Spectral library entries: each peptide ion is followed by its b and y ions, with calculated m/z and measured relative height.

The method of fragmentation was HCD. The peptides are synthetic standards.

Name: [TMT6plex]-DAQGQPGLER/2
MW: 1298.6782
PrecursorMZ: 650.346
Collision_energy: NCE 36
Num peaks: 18
175.119 60 y(1)
304.162 4 y(2)
345.197 46 b(1)
416.234 19 b(2)
417.246 3 y(3)
474.267 3 y(4)
544.293 28 b(3)
571.320 35 y(5)
601.314 21 b(4)
699.378 4 y(6)
729.373 100 b(5)
756.400 23 y(7)
826.426 2 b(6)
883.447 21 b(7)
884.458 16 y(8)
955.496 64 y(9)
996.531 11 b(8)
1125.574 21 b(9)

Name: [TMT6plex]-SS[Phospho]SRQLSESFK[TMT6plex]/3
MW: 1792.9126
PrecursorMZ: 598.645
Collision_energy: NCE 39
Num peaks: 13
317.202 15 b(1)
364.171 14 b(4)++
370.213 6 y(4)++
376.276 100 y(1)
428.200 9 b(5)++
470.271 6 y(6)++
523.344 43 y(2)
610.376 72 y(3)
655.867 41 y(9)++
739.419 30 y(4)
826.451 55 y(5)
939.535 18 y(6)
1067.593 6 y(7)

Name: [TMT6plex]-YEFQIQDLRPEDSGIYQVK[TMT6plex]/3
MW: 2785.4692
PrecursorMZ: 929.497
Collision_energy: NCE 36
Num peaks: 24
376.276 77 y(1)
475.344 63 y(2)
603.403 49 y(3)
682.867 9 y(10)++
711.883 37 b(9)++
760.409 6 b(10)++
760.917 6 y(11)++
766.466 100 y(4)
824.930 6 b(11)++
879.550 11 y(5)
882.444 26 b(12)++
925.960 9 b(13)++
936.572 20 y(6)
954.470 31 b(14)++
1011.013 6 b(15)++
1023.604 34 y(7)
1092.544 3 b(16)++
1138.631 20 y(8)
1153.573 3 b(7)
1156.573 3 b(17)++
1267.673 14 y(9)
1364.726 54 y(10)
1422.758 26 b(9)
1763.880 3 b(12)

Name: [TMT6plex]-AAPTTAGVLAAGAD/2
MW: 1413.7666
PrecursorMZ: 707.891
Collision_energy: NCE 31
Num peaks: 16
134.045 5 y(1)
205.082 12 y(2)
262.103 10 y(3)
301.207 3 b(1)
333.140 20 y(4)
372.244 12 b(2)
404.178 10 y(5)
517.262 5 y(6)
570.345 8 b(4)
671.393 10 b(5)
742.430 15 b(6)
799.451 100 b(7)
898.520 75 b(8)
1011.604 25 b(9)
1082.641 12 b(10)
1153.678 3 b(11)

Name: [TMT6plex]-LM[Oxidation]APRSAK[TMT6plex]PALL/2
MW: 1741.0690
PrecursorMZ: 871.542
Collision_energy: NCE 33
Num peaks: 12
343.254 67 b(1)
413.276 33 y(4)
490.290 22 b(2)
561.327 11 b(3)
591.382 33 y(9)++
626.901 22 y(10)++
665.407 100 b(8)++
749.452 67 b(10)++
770.534 11 y(5)
805.994 100 b(11)++
841.571 11 y(6)
1181.757 11 y(9)

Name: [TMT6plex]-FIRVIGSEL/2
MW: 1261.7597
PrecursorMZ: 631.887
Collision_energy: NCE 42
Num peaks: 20
132.102 50 y(1)
261.145 4 y(2)
348.177 4 y(3)
373.250 21 b(4)++
377.239 100 b(1)
405.198 6 y(4)
429.792 12 b(5)++
458.303 17 b(6)++
490.323 67 b(2)
501.819 19 b(7)++
518.282 4 y(5)
566.340 35 b(8)++
646.424 12 b(3)
745.492 6 b(4)
773.452 19 y(7)
858.576 2 b(5)
886.536 17 y(8)
915.598 4 b(6)
1002.630 2 b(7)
1131.672 2 b(8)

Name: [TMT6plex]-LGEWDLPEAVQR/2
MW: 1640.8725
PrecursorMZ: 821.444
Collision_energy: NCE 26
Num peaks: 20
175.119 14 y(1)
303.178 4 y(2)
343.254 19 b(1)
400.276 4 b(2)
402.246 2 y(3)
473.283 24 y(4)
529.318 22 b(3)
699.378 17 y(6)
715.398 6 b(4)
812.462 100 y(7)
830.425 87 b(5)
927.489 6 y(8)
943.509 29 b(6)
1113.569 18 y(9)
1169.604 21 b(8)
1240.641 7 b(9)
1242.611 4 y(10)
1299.633 21 y(11)
1339.710 10 b(10)
1467.768 8 b(11)

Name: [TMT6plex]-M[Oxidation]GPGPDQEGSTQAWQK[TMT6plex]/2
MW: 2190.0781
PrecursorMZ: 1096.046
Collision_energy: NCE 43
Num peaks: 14
376.276 100 y(1)
377.206 25 b(1)
434.227 11 b(2)
504.334 69 y(2)
588.301 7 b(4)
690.414 48 y(3)
761.451 30 y(4)
800.381 6 b(6)
889.509 9 y(5)
990.557 9 y(6)
1077.589 5 y(7)
1134.610 12 y(8)
1263.653 4 y(9)
1391.712 3 y(10)

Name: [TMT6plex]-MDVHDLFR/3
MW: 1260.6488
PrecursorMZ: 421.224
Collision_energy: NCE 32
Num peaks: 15
175.119 12 y(1)
322.187 7 y(2)
344.182 44 y(5)++
356.686 5 b(4)++
361.211 6 b(1)
393.716 10 y(6)++
414.200 14 b(5)++
435.271 26 y(3)
451.230 1 y(7)++
470.742 1 b(6)++
476.238 100 b(2)
550.298 59 y(4)
575.306 33 b(3)
687.357 10 y(5)
901.453 2 y(7)

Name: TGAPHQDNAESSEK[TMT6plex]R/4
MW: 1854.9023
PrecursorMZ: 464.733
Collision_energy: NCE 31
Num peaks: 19
159.076 39 b(2)
175.119 13 y(1)
230.114 5 b(3)
266.692 9 y(2)++
374.729 4 y(4)++
418.245 36 y(5)++
464.225 12 b(5)
464.902 12 y(10)+++
482.767 24 y(6)++
510.588 68 y(11)+++
518.285 23 y(7)++
542.939 100 y(12)+++
561.271 4 b(14)+++
566.618 14 y(13)+++
575.307 25 y(8)++
585.625 47 y(14)+++
632.820 36 y(9)++
696.849 74 y(10)++
765.379 23 y(11)++

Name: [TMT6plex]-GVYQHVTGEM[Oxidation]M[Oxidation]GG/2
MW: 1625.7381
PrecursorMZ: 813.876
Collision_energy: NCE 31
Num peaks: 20
280.096 29 y(3)
287.192 4 b(1)
386.260 17 b(2)
427.132 42 y(4)
457.258 30 b(6)++
507.782 34 b(7)++
536.293 24 b(8)++
549.323 27 b(3)
600.814 90 b(9)++
613.196 13 y(6)
674.332 84 b(10)++
677.382 74 b(4)
714.243 30 y(7)
747.850 27 b(11)++
776.360 11 b(12)++
913.509 100 b(6)
950.371 7 y(9)
1014.557 36 b(7)
1071.578 13 b(8)
1200.621 26 b(9)